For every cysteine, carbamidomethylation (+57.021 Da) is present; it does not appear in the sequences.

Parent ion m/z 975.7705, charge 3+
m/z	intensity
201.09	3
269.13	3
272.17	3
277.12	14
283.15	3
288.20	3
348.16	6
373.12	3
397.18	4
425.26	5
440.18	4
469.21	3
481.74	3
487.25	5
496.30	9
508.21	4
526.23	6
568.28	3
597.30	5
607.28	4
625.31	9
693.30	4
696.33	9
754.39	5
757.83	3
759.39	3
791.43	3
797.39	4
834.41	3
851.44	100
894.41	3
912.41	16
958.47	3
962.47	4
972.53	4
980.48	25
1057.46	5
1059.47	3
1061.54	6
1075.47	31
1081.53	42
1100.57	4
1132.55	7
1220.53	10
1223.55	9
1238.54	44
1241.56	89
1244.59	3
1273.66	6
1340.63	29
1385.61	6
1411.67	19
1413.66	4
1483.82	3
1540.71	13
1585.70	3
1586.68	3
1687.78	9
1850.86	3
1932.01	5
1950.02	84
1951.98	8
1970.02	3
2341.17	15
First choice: GPGGGAEVATDYYFEAVCTEPEEAHIR [0.95]
Formula: C127H185N33O45S
Theoretical neutral mass: 2924.2923 Da
Precursor error: -0.9 ppm
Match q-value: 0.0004
From protein: Mg(2+) transport ATPase (SRIMR7_07960, A0ABY3YWQ0)
Residues: 143-169
Precursor neutral mass: 2924.290 Da
Ions assigned:
- 851.44: y7
- 1241.56: y10
- 1238.54: b13
- 1081.53: y9
- 1075.47: b12
- 1340.63: y11
- 980.48: y8
- 1411.67: y12
- 912.41: b11
- 277.12: internal FE
- 1540.71: y13
- 1220.53: b13-H2O
- 1687.78: y14
- 496.30: y4
- 1223.55: y10-H2O
- 696.33: b9
- 526.23: b7
- 1385.61: b14
- 348.16: internal FEA
- 1057.46: b12-H2O
- 754.39: y6
- 425.26: y3
- 962.47: y8-H2O
- 797.39: b10
- 508.21: b7-H2O
- 440.18: internal YFE
- 607.28: b8-H2O
- 397.18: b6
- 288.20: y2
- 201.09: internal AE
- 269.13: b4
- 834.41: y7-NH3
- 481.74: y8-H2O++
- 1850.86: y15
- 469.21: internal PGGGAE

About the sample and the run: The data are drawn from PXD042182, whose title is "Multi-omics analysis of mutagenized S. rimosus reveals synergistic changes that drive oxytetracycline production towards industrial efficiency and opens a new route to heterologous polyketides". The sample originates from Streptomyces rimosus subsp. rimosus. Experimental condition: material: cells. Protein cleavage by trypsin. The instrument used was Q Exactive HF. Peaks come from MaxQuant's processed lists, in which most multiply charged fragments are given as 1+.